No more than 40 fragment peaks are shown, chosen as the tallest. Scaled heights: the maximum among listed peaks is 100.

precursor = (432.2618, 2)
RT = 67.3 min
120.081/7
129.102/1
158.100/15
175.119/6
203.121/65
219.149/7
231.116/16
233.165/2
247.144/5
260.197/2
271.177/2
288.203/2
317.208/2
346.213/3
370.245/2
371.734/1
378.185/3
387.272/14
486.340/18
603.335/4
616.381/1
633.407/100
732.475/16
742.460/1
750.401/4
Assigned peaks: y1 (175.119); y2 (288.203); y3 (387.272); y4 (486.340); y5 (633.407); y5²⁺ (317.208); y6 (732.475); b2 (231.116); b3 (378.185); y2-NH3 (271.177); y3-NH3 (370.245); y5-NH3 (616.381); a2 (203.121); int. VF-CO (219.149); int. VF (247.144); int. VFV (346.213); imm F (120.081)
Match: MVFVVLR 0.99
Molecular formula: C41H70N10O8S
Calculated monoisotopic mass: 862.5099 Da
Error: -1.0 ppm
Measured neutral mass: 862.509 Da
Residues whose order the peaks leave open: none

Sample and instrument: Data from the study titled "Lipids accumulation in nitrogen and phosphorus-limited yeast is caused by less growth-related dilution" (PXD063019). The study's record names Yarrowia lipolytica and Rhodotorula toruloides. Sample conditions: strain: IFO0880; material: cells; method: label-free data-dependent acquisition, Orbitrap Fusion Lumos. Enzyme: trypsin. The peptide ions were fragmented by HCD.